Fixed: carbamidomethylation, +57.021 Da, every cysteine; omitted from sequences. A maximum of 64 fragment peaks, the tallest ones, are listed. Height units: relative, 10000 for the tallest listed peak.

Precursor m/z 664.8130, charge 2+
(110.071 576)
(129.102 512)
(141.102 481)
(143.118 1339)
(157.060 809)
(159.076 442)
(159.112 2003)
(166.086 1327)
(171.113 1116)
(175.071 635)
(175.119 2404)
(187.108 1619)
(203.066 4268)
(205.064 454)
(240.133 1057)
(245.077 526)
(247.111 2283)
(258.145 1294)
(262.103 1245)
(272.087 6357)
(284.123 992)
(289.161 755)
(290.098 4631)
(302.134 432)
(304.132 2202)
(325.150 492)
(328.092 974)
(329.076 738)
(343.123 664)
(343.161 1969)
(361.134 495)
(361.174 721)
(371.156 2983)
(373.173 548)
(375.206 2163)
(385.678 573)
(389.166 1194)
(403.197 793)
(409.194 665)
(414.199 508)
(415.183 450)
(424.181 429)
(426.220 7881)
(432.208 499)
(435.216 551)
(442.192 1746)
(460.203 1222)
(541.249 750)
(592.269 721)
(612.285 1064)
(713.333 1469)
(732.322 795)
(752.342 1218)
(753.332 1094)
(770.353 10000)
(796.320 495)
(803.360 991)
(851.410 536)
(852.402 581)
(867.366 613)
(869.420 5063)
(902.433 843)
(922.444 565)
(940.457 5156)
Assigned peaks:
* 770.353 = y7+
* 426.220 = y3+
* 272.087 = b3-H2O+
* 940.457 = y9+
* 869.420 = y8+
* 290.098 = b3+
* 203.066 = b2+
* 371.156 = b4-H2O+
* 175.119 = y1+
* 159.112 = int. SV-CO
* 442.192 = b5-H2O+
* 187.108 = int. SV
* 713.333 = y6+
* 143.118 = int. VA-CO
* 258.145 = int. SVA
* 262.103 = a3+
* 460.203 = b5+
* 752.342 = y7-H2O+
* 389.166 = b4+
* 171.113 = int. VA
* 753.332 = y7-NH3+
* 612.285 = y5+
* 240.133 = int. SVA-H2O
* 284.123 = int. DSV-H2O
* 289.161 = y2+
* 541.249 = y4+
* 361.174 = a4+
* 409.194 = y3-NH3+
* 175.071 = a2+
* 852.402 = y8-NH3+
* 110.071 = imm(H)
* 385.678 = y7++
* 922.444 = y9-H2O+
* 435.216 = y8++
* 373.173 = int. DSVA
* 851.410 = y8-H2O+
* 432.208 = a5+
* 159.076 = int. GT
* 302.134 = int. DSV
Candidates:
1. SDSVAVGTADHNR, 99%
Molecular formula: C52H85N19O22
Monoisotopic mass: 1327.6117 Da
Precursor mass error: -0.2 ppm
Bond coverage: 11 of 12
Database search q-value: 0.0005
Precursor neutral mass: 1327.611 Da
Specificity: one end was not made by the enzyme

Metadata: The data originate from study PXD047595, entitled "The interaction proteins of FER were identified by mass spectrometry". The specimen is from Arabidopsis thaliana. Experimental condition: genotype: FER-GFP transgenic; treatment: FER-GFP pull-down. Digest: trypsin. For these measurements the instrument was Q Exactive Plus and fragmentation was done by HCD.